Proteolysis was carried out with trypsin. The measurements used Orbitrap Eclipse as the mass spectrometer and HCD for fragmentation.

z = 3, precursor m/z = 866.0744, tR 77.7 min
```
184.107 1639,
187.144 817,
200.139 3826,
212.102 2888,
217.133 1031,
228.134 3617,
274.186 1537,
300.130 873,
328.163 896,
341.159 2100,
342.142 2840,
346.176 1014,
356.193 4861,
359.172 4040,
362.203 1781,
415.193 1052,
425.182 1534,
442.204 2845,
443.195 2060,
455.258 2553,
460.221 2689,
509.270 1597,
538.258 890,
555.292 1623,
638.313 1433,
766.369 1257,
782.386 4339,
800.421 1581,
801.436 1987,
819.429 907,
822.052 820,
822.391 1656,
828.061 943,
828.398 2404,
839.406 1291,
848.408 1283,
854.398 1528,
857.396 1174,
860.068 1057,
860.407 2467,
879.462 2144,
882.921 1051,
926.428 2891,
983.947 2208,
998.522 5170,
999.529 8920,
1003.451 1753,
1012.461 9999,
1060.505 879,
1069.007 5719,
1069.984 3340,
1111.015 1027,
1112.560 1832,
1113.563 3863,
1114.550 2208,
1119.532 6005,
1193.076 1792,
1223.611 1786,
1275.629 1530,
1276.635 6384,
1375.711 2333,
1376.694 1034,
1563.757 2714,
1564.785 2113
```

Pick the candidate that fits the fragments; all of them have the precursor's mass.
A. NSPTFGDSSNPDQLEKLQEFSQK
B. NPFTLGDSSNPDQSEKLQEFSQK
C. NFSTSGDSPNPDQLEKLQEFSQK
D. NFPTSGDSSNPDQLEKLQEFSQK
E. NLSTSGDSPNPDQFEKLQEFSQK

B. Number of matched b and y ions: 5 for A, 19 for B, 5 for C, 9 for D and 6 for E.

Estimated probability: 99%
Marked peaks: 184.107: a2, 212.102: b2, 328.163: internal PFT-H2O, 341.159: b3-H2O, 342.142: b3-NH3, 346.176: internal PFT, 359.172: b3, 362.203: y3, 442.204: b4-H2O, 443.195: b4-NH3, 460.221: b4, 509.270: y4, 555.292: b5-H2O, 638.313: y5, 766.369: y6, 782.386: y13++, 828.061: y22+++, 828.398: y22+++ M+1, 839.406: y14++, 860.068: parent-H2O+++, 860.407: parent-NH3+++, 879.462: y7, 882.921: y15++, 926.428: y16++, 983.947: y17++, 1003.451: y18-H2O++, 1012.461: y18++, 1060.505: y19-NH3++, 1069.007: y19++, 1111.015: y20-NH3++, 1119.532: y20++, 1193.076: y21++, 1223.611: y10, 1563.757: y13
Probably mixed in: NIQVYNPTPNSLDVR/2 at m/z 865.45, with 228.134: b2, 274.186: y2, 356.193: b3, 455.258: b4, 800.421: y7, 998.522: y9, 1112.560: y10, 1275.629: y11